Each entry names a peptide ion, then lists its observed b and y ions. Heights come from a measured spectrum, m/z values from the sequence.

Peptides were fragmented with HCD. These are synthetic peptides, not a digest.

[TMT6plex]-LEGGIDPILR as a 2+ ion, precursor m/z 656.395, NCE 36
175.12 130 = y1
288.20 10 = y2
343.25 70 = b1
472.30 80 = b2
498.34 999 = y4
529.32 30 = b3
586.34 80 = b4
699.42 70 = b5
814.45 709 = b6
840.49 40 = y8
911.50 20 = b7
969.54 40 = y9
1024.59 40 = b8
1137.67 20 = b9

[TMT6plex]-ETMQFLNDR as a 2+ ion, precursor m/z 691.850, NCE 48
175.12 999 = y1
290.15 100 = y2
359.21 460 = b1
404.19 60 = y3
460.26 609 = b2
517.27 50 = y4
591.30 450 = b3
664.34 50 = y5
719.36 440 = b4
792.40 20 = y6
866.43 60 = b5
923.44 20 = y7
1024.49 30 = y8
1208.58 10 = b8

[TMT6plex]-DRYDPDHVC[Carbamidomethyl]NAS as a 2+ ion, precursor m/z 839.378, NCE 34
345.20 270 = b1
451.16 90 = y4
496.24 829 = b6++
501.30 70 = b2
564.77 859 = b7++
614.30 310 = b8++
687.29 140 = y6
694.32 170 = b9++
751.34 360 = b10++
779.39 999 = b4
786.86 180 = b11++
899.37 250 = y8
991.47 460 = b6
1128.53 120 = b7

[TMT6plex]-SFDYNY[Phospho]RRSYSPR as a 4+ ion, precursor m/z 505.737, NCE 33
175.12 20 = y1
272.17 30 = y2
317.20 30 = b1
359.20 30 = y3
464.27 70 = b2
471.22 40 = b8+++
481.22 999 = y10+++
500.23 10 = b9+++
522.27 30 = y4
568.58 20 = y12+++
579.30 509 = b3
582.77 20 = y8++
583.59 50 = b11+++
609.30 20 = y5
615.94 30 = b12+++
639.79 40 = y9++
721.32 10 = y10++
742.36 20 = b4

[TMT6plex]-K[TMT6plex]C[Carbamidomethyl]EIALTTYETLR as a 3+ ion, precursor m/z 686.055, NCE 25
175.12 529 = y1
294.22 110 = b1++
374.23 90 = b2++
389.25 420 = y3
438.75 819 = b3++
495.30 789 = b4++
518.29 80 = y4
530.81 979 = b5++
587.36 999 = b6++
637.88 509 = b7++
688.40 410 = b8++
769.94 170 = b9++
782.40 250 = y6
834.46 819 = b10++
876.50 300 = b3
883.45 569 = y7
884.98 350 = b11++
941.52 250 = b12++
996.54 470 = y8
1060.62 80 = b5
1067.57 440 = y9
1180.66 270 = y10

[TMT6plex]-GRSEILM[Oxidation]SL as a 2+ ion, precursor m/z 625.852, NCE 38
132.10 220 = y1
219.13 619 = y2
287.19 80 = b1
330.19 849 = b4++
366.17 120 = y3
386.73 430 = b5++
443.27 999 = b6++
479.25 30 = y4
516.79 450 = b7++
530.32 20 = b3
560.31 150 = b8++
659.37 170 = b4
772.45 140 = b5
885.54 190 = b6
1032.57 140 = b7

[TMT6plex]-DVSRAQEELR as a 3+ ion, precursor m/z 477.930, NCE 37
175.12 999 = y1
288.20 423 = y2
344.20 118 = b4++
345.20 317 = b1
379.72 59 = b5++
417.25 188 = y3
443.75 129 = b6++
444.27 259 = b2
494.76 129 = y8++
508.27 282 = b7++
531.30 153 = b3
544.30 458 = y9++
546.29 235 = y4
572.79 458 = b8++
629.34 118 = b9++
674.35 176 = y5
745.38 353 = y6

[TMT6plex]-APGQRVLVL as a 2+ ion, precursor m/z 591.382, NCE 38
132.10 30 = y1
231.17 160 = y2
301.21 999 = b1
370.22 440 = b5++
398.26 20 = b2
419.76 110 = b6++
441.28 30 = y8++
455.28 110 = b3
476.30 330 = b7++
525.83 250 = b8++
583.34 100 = b4
599.42 20 = y5
727.48 10 = y6
784.50 30 = y7
881.56 619 = y8
951.59 20 = b7

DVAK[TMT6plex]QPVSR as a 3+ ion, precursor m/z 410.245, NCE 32
175.12 539 = y1
215.10 360 = b2
229.64 100 = y4++
262.15 110 = y2
286.14 40 = b3
361.22 100 = y3
458.27 999 = y4
472.30 300 = y6++
507.82 649 = y7++
586.33 240 = y5
643.40 190 = b4
771.46 30 = b5

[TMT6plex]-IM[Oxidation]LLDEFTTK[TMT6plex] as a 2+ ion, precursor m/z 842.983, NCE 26
343.25 624 = b1
376.28 410 = y1
477.32 285 = y2
490.29 232 = b2
578.37 232 = y3
603.37 161 = b3
716.46 285 = b4
725.44 357 = y4
831.48 839 = b5
854.48 999 = y5
960.53 250 = b6
969.51 518 = y6
1082.59 321 = y7
1107.60 125 = b7
1195.68 250 = y8
1208.64 125 = b8
1342.71 375 = y9

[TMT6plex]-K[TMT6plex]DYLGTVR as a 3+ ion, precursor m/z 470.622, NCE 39
175.12 589 = y1
274.19 40 = y2
294.22 50 = b1++
351.73 999 = b2++
375.24 20 = y3
432.26 130 = y4
433.26 280 = b3++
489.80 180 = b4++
518.32 490 = b5++
545.34 160 = y5
568.84 350 = b6++
618.37 140 = b7++
702.46 10 = b2
708.40 360 = y6
823.43 80 = y7

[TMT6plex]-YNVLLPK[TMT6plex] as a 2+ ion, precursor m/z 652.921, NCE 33
376.28 90 = y1
393.23 200 = b1
473.33 999 = y2
507.28 190 = b2
586.41 210 = y3
606.34 260 = b3
699.50 190 = y4
719.43 340 = b4
798.57 50 = y5
832.51 380 = b5
912.61 90 = y6

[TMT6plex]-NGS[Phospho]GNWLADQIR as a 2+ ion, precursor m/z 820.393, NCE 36
175.12 659 = y1
288.20 120 = y2
344.21 330 = b1
401.23 170 = b2
416.26 999 = y3
531.29 110 = y4
715.41 110 = y6
739.30 40 = b5
901.49 80 = y7
925.38 40 = b6
1015.53 50 = y8
1072.55 90 = y9